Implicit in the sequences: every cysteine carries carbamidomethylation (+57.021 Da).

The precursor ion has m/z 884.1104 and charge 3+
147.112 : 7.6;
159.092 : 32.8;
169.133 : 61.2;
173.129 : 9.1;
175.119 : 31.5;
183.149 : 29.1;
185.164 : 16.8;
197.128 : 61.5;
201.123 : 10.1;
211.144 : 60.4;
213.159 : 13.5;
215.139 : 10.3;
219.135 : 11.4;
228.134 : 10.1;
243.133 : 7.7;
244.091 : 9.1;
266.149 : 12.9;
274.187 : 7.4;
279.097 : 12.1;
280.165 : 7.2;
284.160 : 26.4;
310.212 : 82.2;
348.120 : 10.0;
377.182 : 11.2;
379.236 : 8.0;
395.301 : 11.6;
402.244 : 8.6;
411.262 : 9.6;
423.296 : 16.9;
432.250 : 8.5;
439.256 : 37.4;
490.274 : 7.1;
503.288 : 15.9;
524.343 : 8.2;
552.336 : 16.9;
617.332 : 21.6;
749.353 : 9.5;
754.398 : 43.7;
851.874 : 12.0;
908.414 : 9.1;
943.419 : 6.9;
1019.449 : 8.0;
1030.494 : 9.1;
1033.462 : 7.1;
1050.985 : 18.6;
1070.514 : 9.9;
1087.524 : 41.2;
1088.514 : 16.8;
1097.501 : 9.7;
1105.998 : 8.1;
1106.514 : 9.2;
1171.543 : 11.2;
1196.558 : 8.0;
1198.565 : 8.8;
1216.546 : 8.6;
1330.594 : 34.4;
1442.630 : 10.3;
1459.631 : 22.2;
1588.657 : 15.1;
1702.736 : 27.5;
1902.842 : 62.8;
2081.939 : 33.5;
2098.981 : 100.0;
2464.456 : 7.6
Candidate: LPVIEPVSINEENEGFEHNTQVR
Estimated probability: 99%
Could also be: none
Mods: none; Calculated mass: 2649.3035 Da; Precursor mass error: +2.2 ppm; Share of listed intensity explained: 80%; Bond coverage: 17 of 22; Protein's organism: Homo sapiens; Order taken from the database: L1-P2, P6-V7, N10-E11, N13-E14, F16-E17
Ions assigned: [(175.119, "y1"), (274.187, "y2"), (402.244, "y3"), (503.288, "y4"), (617.332, "y5"), (754.398, "y6"), (1030.494, "y8"), (1087.524, "y9"), (1330.594, "y11"), (1459.631, "y12"), (1702.736, "y14"), (851.874, "y14^2"), (908.414, "y15^2"), (1902.842, "y16"), (2098.981, "y18"), (211.144, "b2"), (310.212, "b3"), (423.296, "b4"), (552.336, "b5"), (1070.514, "y9-NH3"), (1198.565, "y10-H2O"), (1442.630, "y12-NH3"), (943.419, "y16-NH3^2"), (2081.939, "y18-NH3"), (1105.998, "y19-NH3^2"), (183.149, "a2"), (395.301, "a4"), (524.343, "a5"), (169.133, "int PV-CO"), (173.129, "int SI-CO"), (185.164, "int VI-CO"), (197.128, "int PV"), (201.123, "int SI"), (213.159, "int VI"), (215.139, "int IE-CO"), (228.134, "int IN"), (243.133, "int IE"), (244.091, "int NE"), (266.149, "int PVS-H2O"), (284.160, "int PVS"), (439.256, "int PVIE")]

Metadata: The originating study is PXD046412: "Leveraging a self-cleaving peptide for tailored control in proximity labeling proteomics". The sample was obtained from Homo sapiens. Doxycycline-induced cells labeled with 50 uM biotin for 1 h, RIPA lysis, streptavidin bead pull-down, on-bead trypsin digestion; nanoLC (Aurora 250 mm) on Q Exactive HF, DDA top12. Recorded for this sample: material: cells; extract: streptavidin pull-down of biotinylated proteins. Proteins were digested with trypsin. The instrument in this experiment was Q Exactive HF. Fragment peaks have been charge-reduced to 1+ wherever their charge could be determined.